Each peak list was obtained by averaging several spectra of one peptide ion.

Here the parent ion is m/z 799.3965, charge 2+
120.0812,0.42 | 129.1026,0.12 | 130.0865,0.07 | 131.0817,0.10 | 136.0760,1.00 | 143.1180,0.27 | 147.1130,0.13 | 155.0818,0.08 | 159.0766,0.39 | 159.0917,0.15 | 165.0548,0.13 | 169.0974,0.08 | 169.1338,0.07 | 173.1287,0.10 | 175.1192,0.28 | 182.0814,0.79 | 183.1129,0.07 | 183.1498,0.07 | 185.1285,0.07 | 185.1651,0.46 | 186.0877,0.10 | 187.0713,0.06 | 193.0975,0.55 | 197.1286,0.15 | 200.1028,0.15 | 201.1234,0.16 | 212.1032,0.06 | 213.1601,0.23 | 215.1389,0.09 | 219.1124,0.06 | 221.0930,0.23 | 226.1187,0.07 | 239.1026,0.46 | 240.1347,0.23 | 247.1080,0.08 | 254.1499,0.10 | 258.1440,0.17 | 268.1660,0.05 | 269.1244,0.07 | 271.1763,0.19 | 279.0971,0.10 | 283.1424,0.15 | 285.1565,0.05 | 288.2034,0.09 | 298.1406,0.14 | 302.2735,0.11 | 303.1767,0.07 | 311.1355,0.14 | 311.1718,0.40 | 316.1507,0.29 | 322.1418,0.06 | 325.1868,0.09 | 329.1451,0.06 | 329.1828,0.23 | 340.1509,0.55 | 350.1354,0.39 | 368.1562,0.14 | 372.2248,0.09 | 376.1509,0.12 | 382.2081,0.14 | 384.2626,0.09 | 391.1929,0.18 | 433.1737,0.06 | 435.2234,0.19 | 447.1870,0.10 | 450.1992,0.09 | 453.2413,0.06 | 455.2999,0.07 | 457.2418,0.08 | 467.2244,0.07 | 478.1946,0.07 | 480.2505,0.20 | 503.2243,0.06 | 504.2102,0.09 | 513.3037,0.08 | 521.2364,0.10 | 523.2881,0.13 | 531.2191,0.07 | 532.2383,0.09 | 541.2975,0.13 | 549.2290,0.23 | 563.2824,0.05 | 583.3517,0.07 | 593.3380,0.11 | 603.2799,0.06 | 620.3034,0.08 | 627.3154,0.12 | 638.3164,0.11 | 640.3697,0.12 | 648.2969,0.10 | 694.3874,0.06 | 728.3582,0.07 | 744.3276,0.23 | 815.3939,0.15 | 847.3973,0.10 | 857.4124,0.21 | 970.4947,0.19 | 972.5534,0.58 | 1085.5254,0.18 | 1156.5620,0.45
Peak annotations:
  136.08 Y immonium
  182.08 y1
  186.09 int GAG
  193.10 a2
  200.10 int GAA
  221.09 b2
  239.10 y2
  322.14 a3
  329.15 int EGAA
  329.18 int GITG
  340.15 y3
  350.14 b3
  435.22 y4-H2O
  450.20 a5
  478.19 b5
  521.24 a6
  531.22 b6-H2O
  549.23 b6
  563.28 y6-H2O
  620.30 y7-H2O
  638.32 y7
  648.30 b7
  847.40 b10
Peptide call: GYEGAAVGAALGAGITGY
Confidence in the match: 99%
Mods: none
Molecular formula: C71H108N18O24
Share of listed intensity explained: 34%
From protein: TraT complement resistance protein (traT, P13979)
Position in protein: 117-134
Organism: Escherichia coli

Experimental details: The sample was taken from Escherichia coli. The data were collected using HCD fragmentation.